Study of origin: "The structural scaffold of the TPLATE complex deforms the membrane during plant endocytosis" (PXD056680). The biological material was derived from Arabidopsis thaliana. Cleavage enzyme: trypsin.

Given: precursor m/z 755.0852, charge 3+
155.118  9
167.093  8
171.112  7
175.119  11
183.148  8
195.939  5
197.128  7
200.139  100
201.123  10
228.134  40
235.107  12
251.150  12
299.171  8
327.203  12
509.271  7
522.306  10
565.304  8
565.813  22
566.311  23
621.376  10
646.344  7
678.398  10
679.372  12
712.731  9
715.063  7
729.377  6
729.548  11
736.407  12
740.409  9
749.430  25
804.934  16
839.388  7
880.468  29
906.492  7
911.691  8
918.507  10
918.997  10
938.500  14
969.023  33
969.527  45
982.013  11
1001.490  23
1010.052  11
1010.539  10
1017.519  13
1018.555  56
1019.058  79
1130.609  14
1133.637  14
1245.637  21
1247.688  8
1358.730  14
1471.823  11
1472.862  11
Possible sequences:
- (+57.02)-AVVTNLHLLDLHMQVSLFR [medium, 70%]
Peak labels: [(175.119, "y1"), (200.139, "a2"), (201.123, "int VT"), (228.134, "b2"), (251.150, "int LH"), (327.203, "b3"), (509.271, "y8^2"), (522.306, "y4"), (565.813, "y9^2"), (566.311, "y9^2 M+1"), (621.376, "y5"), (679.372, "y17^3"), (736.407, "y12^2"), (749.430, "y6"), (804.934, "y13^2"), (880.468, "y7"), (906.492, "b16-NH3^2"), (918.507, "y15^2"), (969.023, "y16^2"), (969.527, "y16^2 M+1"), (1010.052, "y17-NH3^2"), (1017.519, "y8"), (1018.555, "y17^2"), (1019.058, "y17^2 M+1"), (1130.609, "y9"), (1133.637, "b10"), (1245.637, "y10"), (1358.730, "y11"), (1471.823, "y12")]